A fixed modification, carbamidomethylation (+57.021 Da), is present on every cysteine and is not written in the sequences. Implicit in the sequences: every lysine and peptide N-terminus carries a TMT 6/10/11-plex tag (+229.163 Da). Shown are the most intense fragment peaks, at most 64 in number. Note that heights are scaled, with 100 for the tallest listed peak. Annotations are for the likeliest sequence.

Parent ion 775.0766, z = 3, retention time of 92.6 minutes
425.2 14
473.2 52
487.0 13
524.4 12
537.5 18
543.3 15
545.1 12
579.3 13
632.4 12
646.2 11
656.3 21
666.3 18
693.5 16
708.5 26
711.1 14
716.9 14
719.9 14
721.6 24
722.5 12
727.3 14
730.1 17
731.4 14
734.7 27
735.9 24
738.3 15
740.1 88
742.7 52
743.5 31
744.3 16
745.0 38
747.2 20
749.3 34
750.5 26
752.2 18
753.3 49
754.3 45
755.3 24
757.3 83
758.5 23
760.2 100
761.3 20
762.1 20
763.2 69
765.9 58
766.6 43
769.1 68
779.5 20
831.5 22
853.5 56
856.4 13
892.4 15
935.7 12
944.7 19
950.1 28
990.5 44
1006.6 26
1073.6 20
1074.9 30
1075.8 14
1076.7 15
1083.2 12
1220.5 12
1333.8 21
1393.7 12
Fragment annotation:
- y3, 425.2
- y4, 524.4
- y6, 766.6
- y7, 853.5
- y8, 990.5
- y12(2+), 747.2
- b3, 632.4
- b4, 760.2
- b5, 831.5
- b6, 944.7
- b7, 1073.6
- b8, 1220.5
- b9, 1333.8
- b11(2+), 779.5
- b14(2+), 950.1
- b15(2+), 1006.6
- b16(2+), 1074.9
- prec-H2O(3+), 769.1
- b4 isotope, 761.3
ID: ECLQALEFLHSNQVIHR, 99%
Chemical formula: C99[13C]4H164N29[15N]O29S
Calculated monoisotopic mass: 2322.2106 Da
Matched intensity: 33%
Source protein: Serine/threonine-protein kinase PAK 1 (Pak1, O88643)
Position in protein: 372-388
Stretches of unproven order: E1-L3, N12-Q13

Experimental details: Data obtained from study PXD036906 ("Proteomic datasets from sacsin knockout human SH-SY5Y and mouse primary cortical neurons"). Taxon: Mus musculus. Enzyme: trypsin. Fragmentation type: CID. Fragment tolerance: 0.5 m/z.